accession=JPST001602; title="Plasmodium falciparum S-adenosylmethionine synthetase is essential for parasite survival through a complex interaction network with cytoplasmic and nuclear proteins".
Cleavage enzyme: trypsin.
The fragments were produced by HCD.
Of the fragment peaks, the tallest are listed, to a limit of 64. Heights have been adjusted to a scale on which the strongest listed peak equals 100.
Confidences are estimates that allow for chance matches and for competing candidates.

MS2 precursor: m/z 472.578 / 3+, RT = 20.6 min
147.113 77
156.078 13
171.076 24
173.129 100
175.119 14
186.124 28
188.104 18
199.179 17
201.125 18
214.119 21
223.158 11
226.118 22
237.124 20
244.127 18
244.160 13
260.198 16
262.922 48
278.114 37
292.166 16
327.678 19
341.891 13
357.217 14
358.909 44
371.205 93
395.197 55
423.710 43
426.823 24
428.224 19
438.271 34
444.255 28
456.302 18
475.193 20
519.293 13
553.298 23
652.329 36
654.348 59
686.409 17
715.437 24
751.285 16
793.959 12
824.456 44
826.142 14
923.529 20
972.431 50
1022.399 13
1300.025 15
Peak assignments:
| m/z | ion |
|---|---|
| 147.11 | y(1) |
| 654.35 | y(5) |
| 824.46 | y(7) |
| 438.27 | y(3) |
| 553.30 | y(4) |
| 475.19 | b(4)-H2O |
| 923.53 | y(8) |
| 327.68 | y(5)++ |
| 188.10 | a(2) |
| 519.29 | y(9)++ |
Candidate peptides:
* NTYNVGITDYKK | 98%
Elemental formula: C63H98N16O21 | Calculated monoisotopic mass: 1414.7092 Da | Bond coverage: 7 of 11 | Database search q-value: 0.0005